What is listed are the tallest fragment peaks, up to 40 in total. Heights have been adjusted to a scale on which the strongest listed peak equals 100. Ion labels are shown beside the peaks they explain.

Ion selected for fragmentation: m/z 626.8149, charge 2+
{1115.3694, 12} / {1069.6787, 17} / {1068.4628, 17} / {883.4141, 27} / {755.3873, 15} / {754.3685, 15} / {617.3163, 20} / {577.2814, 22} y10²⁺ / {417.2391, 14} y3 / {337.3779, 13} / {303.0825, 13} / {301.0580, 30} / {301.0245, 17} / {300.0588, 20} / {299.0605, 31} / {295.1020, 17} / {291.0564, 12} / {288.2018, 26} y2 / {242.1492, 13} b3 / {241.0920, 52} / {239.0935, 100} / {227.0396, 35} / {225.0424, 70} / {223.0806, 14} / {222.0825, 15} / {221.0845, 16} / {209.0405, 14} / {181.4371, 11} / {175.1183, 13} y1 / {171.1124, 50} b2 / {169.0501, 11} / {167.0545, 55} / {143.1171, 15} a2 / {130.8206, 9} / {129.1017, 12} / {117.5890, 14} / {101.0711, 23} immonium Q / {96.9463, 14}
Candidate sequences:
1. VAAQEHAEEIR (0.99)
Error: -4.4 ppm
Explained intensity: 20%
Bonds covered: 6 of 10
From protein: tRNA (guanine-N(1)-)-methyltransferase (trmD, A0A0K2GH73)
Protein positions: 77-87
Precursor neutral mass: 1251.615 Da
Residues whose order the peaks leave open: Q4-E8

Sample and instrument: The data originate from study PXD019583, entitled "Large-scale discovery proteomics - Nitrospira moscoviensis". Taxon: Nitrospira moscoviensis. Recorded for this sample: run type: fraction series; strain: M-1; genome: NZ_CP011801.1; material: cells; medium: NOB mineral salts medium with nitrite; setting: membrane bioreactor, steady state; extract: soluble protein fraction, high pH reversed-phase fractionated; fraction: high pH fraction 1. Enzyme: trypsin. MS used: Q Exactive.